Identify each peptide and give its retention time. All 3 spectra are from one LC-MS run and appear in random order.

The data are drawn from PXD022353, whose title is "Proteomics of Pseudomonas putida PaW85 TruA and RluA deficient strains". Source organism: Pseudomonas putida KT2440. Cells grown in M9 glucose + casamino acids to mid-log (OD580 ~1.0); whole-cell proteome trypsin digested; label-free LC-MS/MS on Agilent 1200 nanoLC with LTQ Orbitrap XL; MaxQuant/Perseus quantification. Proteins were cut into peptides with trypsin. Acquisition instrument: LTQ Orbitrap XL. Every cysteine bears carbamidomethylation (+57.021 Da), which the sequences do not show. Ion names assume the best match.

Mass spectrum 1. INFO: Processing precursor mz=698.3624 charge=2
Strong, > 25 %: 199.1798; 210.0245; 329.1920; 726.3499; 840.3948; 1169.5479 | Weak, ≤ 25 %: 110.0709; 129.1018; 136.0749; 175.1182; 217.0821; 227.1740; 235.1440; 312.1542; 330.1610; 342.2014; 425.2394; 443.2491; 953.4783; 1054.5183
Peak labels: y1 175.1182; y3 329.1920; y7 726.3499; y8 840.3948; y9 953.4783; y10 1054.5183; y11 1169.5479; b2 227.1740; b3 342.2014; b4 443.2491; b4-H2O 425.2394; a2 199.1798; int. DT 217.0821
Candidates, best first:
  LIDTLNPANDPGR	very high, 99%
tR = 100.5 min

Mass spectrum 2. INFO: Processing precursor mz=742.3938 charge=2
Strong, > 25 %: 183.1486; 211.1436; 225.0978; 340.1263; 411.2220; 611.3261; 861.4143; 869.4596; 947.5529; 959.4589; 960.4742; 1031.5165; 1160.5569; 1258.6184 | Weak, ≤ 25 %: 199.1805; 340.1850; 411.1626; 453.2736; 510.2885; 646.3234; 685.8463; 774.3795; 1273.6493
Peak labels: y6 646.3234; y7 774.3795; y8 861.4143; y9 960.4742; y10 1031.5165; y11 1160.5569; y12 1273.6493; y13²⁺ 685.8463; b2 211.1436; b4 453.2736; a2 183.1486; int. PIE 340.1850; int. PIEA 411.2220; int. PIEAV 510.2885
Candidates, best first:
  LPIEAVSQASANQR	very high, 99%
tR = 95.7 min

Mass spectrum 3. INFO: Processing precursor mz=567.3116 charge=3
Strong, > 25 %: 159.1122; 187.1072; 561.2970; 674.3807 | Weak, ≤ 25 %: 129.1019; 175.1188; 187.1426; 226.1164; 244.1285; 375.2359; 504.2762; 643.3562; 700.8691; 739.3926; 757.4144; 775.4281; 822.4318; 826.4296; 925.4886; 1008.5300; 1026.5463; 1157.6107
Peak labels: y1 175.1188; y3 375.2359; y4 504.2762; y5 561.2970; y6 674.3807; y7 775.4281; y11 1157.6107; y12²⁺ 643.3562; y13²⁺ 700.8691; y14²⁺ 757.4144; b2 187.1072; b8 826.4296; b9 925.4886; b10 1026.5463; y4-NH3²⁺ 244.1285; b10-H2O 1008.5300; a2 159.1122
Candidates, best first:
  SVLDKPADVTLGEISR	very high, 99%
tR = 135.6 min